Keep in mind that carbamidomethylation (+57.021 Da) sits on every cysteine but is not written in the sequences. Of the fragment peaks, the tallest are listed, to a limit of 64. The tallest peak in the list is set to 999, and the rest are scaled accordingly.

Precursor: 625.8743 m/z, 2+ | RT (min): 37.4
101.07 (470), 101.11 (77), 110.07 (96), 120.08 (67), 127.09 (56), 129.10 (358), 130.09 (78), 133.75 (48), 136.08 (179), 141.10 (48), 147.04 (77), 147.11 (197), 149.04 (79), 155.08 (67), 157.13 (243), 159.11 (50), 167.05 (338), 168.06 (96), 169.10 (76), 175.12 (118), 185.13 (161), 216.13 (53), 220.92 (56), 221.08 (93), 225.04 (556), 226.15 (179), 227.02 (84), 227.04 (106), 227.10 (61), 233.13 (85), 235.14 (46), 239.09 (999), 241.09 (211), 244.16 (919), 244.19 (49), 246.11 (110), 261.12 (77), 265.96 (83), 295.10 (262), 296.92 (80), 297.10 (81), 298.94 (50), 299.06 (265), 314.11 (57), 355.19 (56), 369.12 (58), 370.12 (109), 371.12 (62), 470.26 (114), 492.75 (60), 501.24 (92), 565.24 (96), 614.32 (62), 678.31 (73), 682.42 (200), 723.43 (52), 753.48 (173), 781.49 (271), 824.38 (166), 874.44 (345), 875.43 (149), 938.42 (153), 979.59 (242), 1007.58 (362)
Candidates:
#1 RLEAVIVPEPK [high]
Modifications: none
Monoisotopic mass: 1249.7394 Da
Intensity explained: 29%
Bond coverage: 4 of 10
Protein match: Uncharacterized protein (NITMOv2_1458, A0A0K2GAB3)
Residues: 255-265
Organism: Nitrospira moscoviensis
Order taken from the database: R1-I6, P8-E9
Peak assignments: 101.11 -> imm. K | 129.10 -> y1-H2O+ | 130.09 -> y1-NH3+ | 147.11 -> y1+ | 226.15 -> y2-H2O+ | 244.16 -> y2+ | 355.19 -> y3-H2O+ | 470.26 -> y4+ | 682.42 -> b6+ | 781.49 -> b7+ | 979.59 -> a9+ | 1007.58 -> b9+

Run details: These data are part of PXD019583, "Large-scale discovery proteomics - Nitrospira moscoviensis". Species sampled: Nitrospira moscoviensis. Sample details: run type: fraction series; strain: M-1; genome: NZ_CP011801.1; material: cells; medium: NOB mineral salts medium with nitrite; setting: membrane bioreactor, steady state; extract: soluble protein fraction, high pH reversed-phase fractionated; fraction: high pH fraction 4. The proteins had been digested by trypsin. Mass spectrometer used: Q Exactive.